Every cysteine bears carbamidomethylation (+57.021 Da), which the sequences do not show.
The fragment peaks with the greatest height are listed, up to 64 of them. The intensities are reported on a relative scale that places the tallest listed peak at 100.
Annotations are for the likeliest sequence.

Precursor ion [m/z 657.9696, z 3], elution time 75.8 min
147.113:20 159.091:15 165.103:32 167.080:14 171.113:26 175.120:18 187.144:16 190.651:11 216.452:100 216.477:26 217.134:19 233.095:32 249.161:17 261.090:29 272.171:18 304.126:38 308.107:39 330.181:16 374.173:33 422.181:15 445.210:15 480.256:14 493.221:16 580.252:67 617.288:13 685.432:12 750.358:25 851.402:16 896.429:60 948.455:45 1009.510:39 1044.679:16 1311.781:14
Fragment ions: {"175.120": "y1", "422.181": "y3", "493.221": "y4", "580.252": "y5", "750.358": "y7", "851.402": "y8", "948.455": "y9", "261.090": "b2", "233.095": "a2", "374.173": "int. PFE", "445.210": "int. PFEA"}
Best candidate: EMFPFEAATPTGISASCR
Estimated confidence: very likely
Other possibilities: none
Modified residues: only the fixed ones | Mass error: +0.2 ppm | Intensity explained: 35% | Backbone bonds with an ion: 8 of 17 | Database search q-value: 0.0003

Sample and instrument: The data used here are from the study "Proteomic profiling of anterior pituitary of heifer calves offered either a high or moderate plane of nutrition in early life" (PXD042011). Biological source: Bos taurus. Experimental condition: material: anterior pituitary; time: 21 weeks of age. The proteins underwent trypsin digestion. Mass spectrometer Q Exactive HF, fragmentation HCD.